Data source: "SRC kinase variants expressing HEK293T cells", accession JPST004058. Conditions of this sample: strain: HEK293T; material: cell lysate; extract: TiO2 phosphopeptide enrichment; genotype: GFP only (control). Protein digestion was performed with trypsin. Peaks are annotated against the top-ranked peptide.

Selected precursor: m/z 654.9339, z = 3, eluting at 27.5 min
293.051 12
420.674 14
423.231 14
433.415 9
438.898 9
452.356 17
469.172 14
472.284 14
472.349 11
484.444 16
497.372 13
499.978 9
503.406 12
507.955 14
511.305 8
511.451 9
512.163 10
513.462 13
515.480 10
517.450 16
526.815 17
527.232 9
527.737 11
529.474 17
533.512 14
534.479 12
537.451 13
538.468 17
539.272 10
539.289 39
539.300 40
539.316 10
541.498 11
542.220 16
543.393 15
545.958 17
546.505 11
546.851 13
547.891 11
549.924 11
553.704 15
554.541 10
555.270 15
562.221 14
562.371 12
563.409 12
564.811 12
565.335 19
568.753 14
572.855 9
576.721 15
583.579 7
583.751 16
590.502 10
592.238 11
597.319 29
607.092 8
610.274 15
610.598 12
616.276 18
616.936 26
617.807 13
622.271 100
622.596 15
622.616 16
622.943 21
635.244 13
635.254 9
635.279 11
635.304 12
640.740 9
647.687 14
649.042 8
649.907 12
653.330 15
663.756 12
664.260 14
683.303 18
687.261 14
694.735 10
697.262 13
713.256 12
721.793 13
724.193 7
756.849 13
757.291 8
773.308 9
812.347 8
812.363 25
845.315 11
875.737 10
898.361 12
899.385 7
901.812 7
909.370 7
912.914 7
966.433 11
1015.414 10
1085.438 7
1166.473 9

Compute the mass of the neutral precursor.
1961.780 Da, obtained as 3 × (m/z − 1.00728).

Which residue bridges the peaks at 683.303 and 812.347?
A gap of 129.044 fits glutamate (E), residue mass 129.043.

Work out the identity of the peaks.
m/z 423.231: y3 +FEK
m/z 683.303: y5 +EM
m/z 812.347: y6 +E
m/z 899.385: y7 +S
m/z 539.289: b5
m/z 653.330: b7 +GG
m/z 640.740: b12^2
m/z 542.220: y9-H3PO4^2
m/z 635.254: y11-H3PO4^2
m/z 663.756: y12-H3PO4^2
m/z 966.433: b10-H3PO4
m/z 527.232: b11-H3PO4^2
m/z 721.793: b14-H3PO4^2
m/z 622.271: precursor-H3PO4^3
m/z 527.737: b11-H3PO4^2 13C
m/z 664.260: y12-H3PO4^2 13C

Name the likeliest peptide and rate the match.
REGPVGGES(+79.97)DSEEMFEK (prob. 90%) / REGPVGGESDS(+79.97)EEMFEK (prob. 10%)

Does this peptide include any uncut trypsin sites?
n = 1; after R1.